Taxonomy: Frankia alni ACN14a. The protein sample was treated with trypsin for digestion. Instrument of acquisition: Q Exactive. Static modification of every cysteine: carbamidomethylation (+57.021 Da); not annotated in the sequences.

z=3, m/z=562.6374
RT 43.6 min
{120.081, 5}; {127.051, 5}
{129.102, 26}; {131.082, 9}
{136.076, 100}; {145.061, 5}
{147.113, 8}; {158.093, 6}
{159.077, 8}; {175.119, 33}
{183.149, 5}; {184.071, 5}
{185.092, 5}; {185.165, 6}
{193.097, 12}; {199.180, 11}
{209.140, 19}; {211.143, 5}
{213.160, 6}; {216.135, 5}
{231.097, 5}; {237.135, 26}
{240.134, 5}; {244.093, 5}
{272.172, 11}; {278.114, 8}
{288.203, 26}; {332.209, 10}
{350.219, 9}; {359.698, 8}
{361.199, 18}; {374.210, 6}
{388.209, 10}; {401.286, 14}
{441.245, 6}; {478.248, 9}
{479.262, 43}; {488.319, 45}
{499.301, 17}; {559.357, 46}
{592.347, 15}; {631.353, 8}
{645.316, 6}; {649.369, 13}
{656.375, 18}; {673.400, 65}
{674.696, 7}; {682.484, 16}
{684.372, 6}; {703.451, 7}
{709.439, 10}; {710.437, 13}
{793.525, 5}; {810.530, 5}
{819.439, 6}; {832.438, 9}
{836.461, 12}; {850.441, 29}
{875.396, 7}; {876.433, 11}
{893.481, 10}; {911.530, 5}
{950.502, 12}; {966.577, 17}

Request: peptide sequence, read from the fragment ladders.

Converting the precursor at m/z 562.6374 (3+) to neutral mass gives 1684.890 Da.

Stepping through the y ions from the C-terminus, beginning from water plus a proton (19.018):
y1 175.119: +156.101 = R
y2 288.203: +113.084 = L/I
y3 401.286: +113.083 = L/I
y4 488.319: +87.033 = S
y5 559.357: +71.038 = A
y6 673.400: +114.043 = N
y7 836.461: +163.061 = Y
y8 893.481: +57.020 = G
y9 950.502: +57.021 = G
Subtract the last y ion from the whole peptide (MH+): 735.40 = an open gap

b series | from N-terminus | start H+ (1.007):
b2 237.135: +236.128 = a gap that could be H + V
b3 350.219: +113.084 = L/I
b4 479.262: +129.043 = E
b5 592.347: +113.085 = L/I
b6 649.369: +57.022 = G
b ion 850.441: +201.072 = a gap that could be N + S

b 649.369 plus y 950.502 differs from the neutral mass plus two protons by 87.03 = S

That gives <gap 236.128>LELGSGGYNASLLR; these steps do not settle the rest. L = Leu or Ile.

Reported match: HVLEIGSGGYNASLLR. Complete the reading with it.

HV weighs 236.127, for the gap of 236.128.
Total: 1684.890 Da calculated, 1684.890 Da from the precursor.

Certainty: 0.99
Peak labels:
- Imm-Y, 136.076
- y6, 673.400
- y5, 559.357
- y4, 488.319
- b4, 479.262
- y1, 175.119
- b9, 850.441
- b2, 237.135
- y2, 288.203
- a2, 209.140
- y6-NH3, 656.375
- b5, 592.347
- y3, 401.286
- b6, 649.369
- y9, 950.502
- y7, 836.461
- b3-H2O, 332.209
- y8, 893.481
- b8-H2O++, 388.209
- b3, 350.219
- internal AS-CO, 131.082
- b9-H2O, 832.438
- internal YN, 278.114
- b7-H2O++, 359.698
- b6-H2O, 631.353
- internal AS, 159.077
- internal VL, 213.160
- y1-NH3, 158.093
- y7-NH3, 819.439
- internal VL-CO, 185.165
- internal GS-H2O, 127.051
- internal GS, 145.061
- b4++, 240.134